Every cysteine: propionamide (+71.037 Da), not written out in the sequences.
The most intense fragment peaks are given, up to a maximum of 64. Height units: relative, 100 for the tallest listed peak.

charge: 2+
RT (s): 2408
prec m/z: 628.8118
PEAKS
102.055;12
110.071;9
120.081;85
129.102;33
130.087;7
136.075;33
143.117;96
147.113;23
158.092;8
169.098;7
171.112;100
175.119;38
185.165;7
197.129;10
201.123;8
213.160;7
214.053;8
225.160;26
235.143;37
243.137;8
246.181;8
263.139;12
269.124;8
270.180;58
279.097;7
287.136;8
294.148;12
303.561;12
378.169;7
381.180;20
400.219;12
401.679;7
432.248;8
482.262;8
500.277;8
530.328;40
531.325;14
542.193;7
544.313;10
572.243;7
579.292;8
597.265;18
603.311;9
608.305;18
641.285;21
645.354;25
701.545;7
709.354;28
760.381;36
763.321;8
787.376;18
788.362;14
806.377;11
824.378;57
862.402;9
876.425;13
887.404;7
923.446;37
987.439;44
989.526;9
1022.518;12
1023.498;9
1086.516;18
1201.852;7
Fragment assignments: 129.102 is y1-H2O, 130.087 is y1-NH3, 136.075 is immonium Y, 143.117 is a2, 147.113 is y1, 171.112 is b2, 185.165 is internal IV-CO, 201.123 is internal LS, 213.160 is internal IV, 235.143 is internal VY-CO, 263.139 is internal VY, 270.180 is b3, 279.097 is internal YD, 294.148 is y2, 381.180 is y3, 608.305 is y6, 645.354 is y7-CH4SO, 709.354 is y7, 760.381 is y8-CH4SO, 806.377 is y8-H2O, 824.378 is y8, 923.446 is y9-CH4SO, 987.439 is y9, 1022.518 is y10-CH4SO, 1086.516 is y10
Peptide call: GIVYDTGGLSM(+15.99)K
Est. probability: 0.99
Alternative assignments: none in contention
Modified residues: oxidation on M11
Theoretical neutral mass: 1255.6118 Da
Precursor mass error: -2.2 ppm
Explained intensity: 58%
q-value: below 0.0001
Species: Bos taurus
Observed mass: 1255.609 Da
Order not shown by the fragments: G1-I2, G7-L9

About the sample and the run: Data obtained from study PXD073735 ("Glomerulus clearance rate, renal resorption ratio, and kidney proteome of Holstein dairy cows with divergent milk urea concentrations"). The sample derives from Bos taurus. Sample details: strain: German Holstein; material: kidney cortex and medulla; medium: total mixed ration, 15% crude protein. The digestion used trypsin. MS used: Q Exactive HF.